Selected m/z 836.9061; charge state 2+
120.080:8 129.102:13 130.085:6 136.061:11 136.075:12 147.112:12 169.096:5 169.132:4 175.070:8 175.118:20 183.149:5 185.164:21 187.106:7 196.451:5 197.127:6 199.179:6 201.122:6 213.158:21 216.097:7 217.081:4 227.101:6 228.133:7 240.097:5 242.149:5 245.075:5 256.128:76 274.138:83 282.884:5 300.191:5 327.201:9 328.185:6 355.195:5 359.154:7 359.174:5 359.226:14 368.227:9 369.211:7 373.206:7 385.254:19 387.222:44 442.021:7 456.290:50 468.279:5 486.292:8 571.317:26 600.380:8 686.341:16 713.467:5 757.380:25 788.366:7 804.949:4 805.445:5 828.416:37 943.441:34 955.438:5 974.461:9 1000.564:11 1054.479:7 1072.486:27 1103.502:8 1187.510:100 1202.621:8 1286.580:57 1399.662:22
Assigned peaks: {"y1": 175.12, "y3": 385.25, "y4": 456.29, "y5": 571.32, "y6": 686.34, "y7": 757.38, "y8": 828.42, "y9": 943.44, "y10": 1072.49, "y11": 1187.51, "y12": 1286.58, "y13": 1399.66, "b2": 175.07, "b3": 274.14, "b4": 387.22, "b5": 486.29, "y3-NH3": 368.23, "y10-H2O": 1054.48, "b3-H2O": 256.13, "b4-H2O": 369.21, "b5-H2O": 468.28, "a4": 359.23, "internal AP": 169.10, "internal VL-CO": 185.16, "internal SV": 187.11, "internal VL": 213.16, "internal DE-CO": 217.08, "internal DE": 245.08, "internal SVL": 300.19, "internal LVD": 328.19}
Top candidate: SSVLVDEDAADDAPLR
Posterior probability: 0.99
Modified residues: none
Theoretical neutral mass: 1671.7952 Da
Explained intensity: 76%
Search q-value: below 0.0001
Protein match: PH and SEC7 domain-containing protein 3-like (LOC115592823, A0A671YNU8)
Position in protein: 784-799
Measured neutral mass: 1671.798 Da
Stretches of unproven order: P14-L15

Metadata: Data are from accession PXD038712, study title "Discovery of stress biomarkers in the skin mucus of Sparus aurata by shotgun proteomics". Sample organism: Sparus aurata. Digestion: trypsin. The instrument used was Q Exactive.